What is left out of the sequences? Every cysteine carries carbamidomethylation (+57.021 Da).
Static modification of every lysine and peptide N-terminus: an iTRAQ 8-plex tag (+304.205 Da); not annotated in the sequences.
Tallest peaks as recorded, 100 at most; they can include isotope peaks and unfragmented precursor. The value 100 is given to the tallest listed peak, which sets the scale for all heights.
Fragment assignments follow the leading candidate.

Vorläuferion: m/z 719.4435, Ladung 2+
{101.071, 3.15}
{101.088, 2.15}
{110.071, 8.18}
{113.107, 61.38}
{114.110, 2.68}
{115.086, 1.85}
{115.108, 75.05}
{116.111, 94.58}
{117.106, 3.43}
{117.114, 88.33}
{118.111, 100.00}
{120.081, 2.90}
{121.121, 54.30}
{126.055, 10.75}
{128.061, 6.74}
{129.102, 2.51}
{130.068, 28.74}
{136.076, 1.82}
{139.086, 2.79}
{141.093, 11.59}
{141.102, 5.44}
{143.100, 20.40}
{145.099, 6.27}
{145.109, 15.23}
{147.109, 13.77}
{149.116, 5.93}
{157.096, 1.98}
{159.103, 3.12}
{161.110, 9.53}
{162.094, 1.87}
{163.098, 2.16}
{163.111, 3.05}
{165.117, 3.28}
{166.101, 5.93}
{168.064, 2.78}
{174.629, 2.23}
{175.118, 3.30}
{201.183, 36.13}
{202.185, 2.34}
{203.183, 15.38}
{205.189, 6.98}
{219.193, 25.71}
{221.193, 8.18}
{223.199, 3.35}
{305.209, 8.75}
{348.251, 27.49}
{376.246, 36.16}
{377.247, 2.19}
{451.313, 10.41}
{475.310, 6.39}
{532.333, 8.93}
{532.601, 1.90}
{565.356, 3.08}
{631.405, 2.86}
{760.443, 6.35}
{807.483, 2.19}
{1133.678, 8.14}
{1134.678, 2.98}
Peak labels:
113.11 reporter
114.11 reporter
115.11 reporter
116.11 reporter
117.11 reporter
117.11 reporter
118.11 reporter
121.12 reporter
305.21 cleaved tag
348.25 a1
376.25 b1
377.25 b1+i
451.31 y1
475.31 b2
532.33 b3
565.36 y2
631.41 b4
760.44 b5
807.48 y4
Ranking:
- AVGVELNK, almost certain
Modified residues: only the fixed ones; Theoretical neutral mass: 1436.8812 Da; Matched intensity: 66%; Protein match: Glutathione S-transferase D1 (GstD1, P20432); Location: 22-29; Species: Drosophila melanogaster; Precursor neutral mass: 1436.872 Da; Order not fixed by the main ion series: none

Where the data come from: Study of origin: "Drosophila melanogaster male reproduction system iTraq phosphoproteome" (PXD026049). Organism: Drosophila melanogaster. Conditions of this sample: material: male reproductive system (testis, accessory gland, ejaculatory duct, ejaculatory bulb); extract: TiO2 phosphopeptide enrichment; mixed conditions: Wolbachia wMel-infected and uninfected males, 3 replicates each. Protease: trypsin. Fragment spectra were generated by HCD and measured on Q Exactive HF.